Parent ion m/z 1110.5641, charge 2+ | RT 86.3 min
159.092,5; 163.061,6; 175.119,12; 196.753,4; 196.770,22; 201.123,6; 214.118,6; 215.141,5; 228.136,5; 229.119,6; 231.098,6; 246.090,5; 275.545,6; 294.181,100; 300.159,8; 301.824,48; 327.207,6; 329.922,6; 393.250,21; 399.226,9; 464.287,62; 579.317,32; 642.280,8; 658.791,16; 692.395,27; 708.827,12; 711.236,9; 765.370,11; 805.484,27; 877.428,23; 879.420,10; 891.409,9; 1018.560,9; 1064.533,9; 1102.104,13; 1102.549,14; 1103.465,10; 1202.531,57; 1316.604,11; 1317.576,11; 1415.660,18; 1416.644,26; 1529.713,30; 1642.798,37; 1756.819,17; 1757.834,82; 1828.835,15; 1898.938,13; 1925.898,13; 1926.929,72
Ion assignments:
* 201.123 = LD-CO internal
* 214.118 = VN internal
* 229.119 = LD internal
* 231.098 = b(2)
* 294.181 = y(2)
* 393.250 = y(3)
* 399.226 = LDAV internal
* 464.287 = y(4)
* 579.317 = y(5)
* 658.791 = b(12)(2+)
* 692.395 = y(6)
* 805.484 = y(7)
* 1103.465 = b(10)
* 1202.531 = b(11)
* 1415.660 = b(13)
* 1756.819 = b(16)
* 1898.938 = a(18)
* 1926.929 = b(18)
Shortlist:
1. TEEGRNEESAVNVLLDAVFK, near certain
Chemical formula: C95H154N26O35
Explained intensity: 51%
Protein: RmlD-like substrate binding domain-containing protein (SMACR_03246, A0A8S8ZUG2)
Position in protein: 260-279
Species: Sordaria macrospora
Measured neutral mass: 2219.114 Da

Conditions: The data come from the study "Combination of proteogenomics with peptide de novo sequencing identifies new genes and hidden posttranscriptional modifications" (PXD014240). Sample organism: Sordaria macrospora. Recorded for this sample: strain: R19027 (wild type); genotype: wild type; genome: PRJNA391581; material: mycelium; time: 7 days; medium: BMM liquid medium; method: trypsin digestion, pH 8. enzyme=trypsin.